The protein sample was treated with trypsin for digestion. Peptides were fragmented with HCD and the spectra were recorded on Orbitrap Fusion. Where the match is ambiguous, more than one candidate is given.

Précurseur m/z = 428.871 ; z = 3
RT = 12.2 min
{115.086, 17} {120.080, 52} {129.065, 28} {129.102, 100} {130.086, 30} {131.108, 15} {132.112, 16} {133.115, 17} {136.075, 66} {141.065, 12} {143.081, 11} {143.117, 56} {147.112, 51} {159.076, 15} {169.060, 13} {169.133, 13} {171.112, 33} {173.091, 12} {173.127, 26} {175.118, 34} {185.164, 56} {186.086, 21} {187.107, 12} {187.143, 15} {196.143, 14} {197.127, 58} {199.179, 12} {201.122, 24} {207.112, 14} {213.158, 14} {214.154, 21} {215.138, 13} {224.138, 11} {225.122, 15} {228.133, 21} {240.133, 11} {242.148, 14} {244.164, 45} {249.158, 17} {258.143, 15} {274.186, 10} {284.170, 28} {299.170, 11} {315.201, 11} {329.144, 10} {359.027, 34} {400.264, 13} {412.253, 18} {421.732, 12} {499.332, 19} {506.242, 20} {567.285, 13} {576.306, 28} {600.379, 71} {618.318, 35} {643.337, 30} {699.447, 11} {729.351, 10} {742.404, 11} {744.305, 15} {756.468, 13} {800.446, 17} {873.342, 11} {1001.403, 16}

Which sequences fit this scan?
LGLGAENC(cam)ADHK
Confidence: 99%

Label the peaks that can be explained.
{"y1": 147.112, "y2": 284.170, "y6": 744.305, "y7": 873.342, "y9": 1001.403, "b2": 171.112, "b5": 412.253, "y1-H2O": 129.102, "y1-NH3": 130.086, "a2": 143.117}
Likely also present: QIGQTGVTVRPK/3 at m/z 428.59, with b2 242.148, y2 244.164, b3 299.170, y3 400.264, y4 499.332, y5 600.379, y6 699.447, y7 756.468